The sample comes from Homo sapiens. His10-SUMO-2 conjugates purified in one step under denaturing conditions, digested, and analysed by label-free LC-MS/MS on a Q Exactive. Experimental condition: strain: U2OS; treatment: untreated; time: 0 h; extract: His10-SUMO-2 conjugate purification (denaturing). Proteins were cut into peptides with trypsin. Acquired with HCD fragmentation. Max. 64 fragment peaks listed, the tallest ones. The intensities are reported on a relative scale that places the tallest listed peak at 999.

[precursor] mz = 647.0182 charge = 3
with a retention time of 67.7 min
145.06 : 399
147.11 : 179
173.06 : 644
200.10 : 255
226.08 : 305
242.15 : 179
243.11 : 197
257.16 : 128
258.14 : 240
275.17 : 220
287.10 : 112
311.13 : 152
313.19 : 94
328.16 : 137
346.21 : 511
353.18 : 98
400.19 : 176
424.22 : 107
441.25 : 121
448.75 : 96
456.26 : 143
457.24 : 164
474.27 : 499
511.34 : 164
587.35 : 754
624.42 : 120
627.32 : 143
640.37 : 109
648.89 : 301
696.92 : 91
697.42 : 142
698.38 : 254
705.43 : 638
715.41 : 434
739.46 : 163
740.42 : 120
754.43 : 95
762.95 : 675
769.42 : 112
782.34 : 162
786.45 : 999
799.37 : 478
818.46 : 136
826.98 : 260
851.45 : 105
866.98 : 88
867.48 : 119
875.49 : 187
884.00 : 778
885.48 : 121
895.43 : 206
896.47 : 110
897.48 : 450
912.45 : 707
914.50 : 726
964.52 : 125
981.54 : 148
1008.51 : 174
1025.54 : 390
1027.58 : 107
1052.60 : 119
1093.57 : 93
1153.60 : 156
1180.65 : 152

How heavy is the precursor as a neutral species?
1938.033 Da. Working: subtract the proton mass 1.00728 from the m/z, then multiply by 3.

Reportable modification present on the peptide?
Yes, this peptide carries carbamylation on the N-terminus.

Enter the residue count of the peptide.
Peptide length = 16 residues.

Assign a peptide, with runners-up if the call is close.
(carb)-ENQDIRLLQAQLQAQK
Match confidence: 0.99
Not ruled out: n/a

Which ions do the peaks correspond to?
* 147.11 = y1
* 275.17 = y2
* 346.21 = y3
* 474.27 = y4
* 587.35 = y5
* 715.41 = y6
* 786.45 = y7
* 914.50 = y8
* 1027.58 = y9
* 648.89 = y11++
* 705.43 = y12++
* 762.95 = y13++
* 826.98 = y14++
* 884.00 = y15++
* 173.06 = b1
* 287.10 = b2
* 799.37 = b6
* 400.19 = b6++
* 912.45 = b7
* 1025.54 = b8
* 1153.60 = b9
* 257.16 = y2-H2O
* 258.14 = y2-NH3
* 456.26 = y4-H2O
* 457.24 = y4-NH3
* 698.38 = y6-NH3
* 769.42 = y7-NH3
* 897.48 = y8-NH3
* 640.37 = y11-NH3++
* 696.92 = y12-NH3++
* 754.43 = y13-NH3++
* 818.46 = y14-NH3++
* 875.49 = y15-NH3++
* 782.34 = b6-NH3
* 895.43 = b7-NH3
* 1008.51 = b8-NH3
* 145.06 = a1
* 200.10 = internal QA
* 242.15 = internal LQ
* 243.11 = internal NQ
* 313.19 = internal LQA
* 328.16 = internal QAQ
* 441.25 = internal LQAQ
* 511.34 = internal RLLQ

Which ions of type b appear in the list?
b1, b2, b6, b7, b8 and b9.

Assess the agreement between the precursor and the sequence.
We calculate m/z 647.0167, so the error is +2.3 ppm.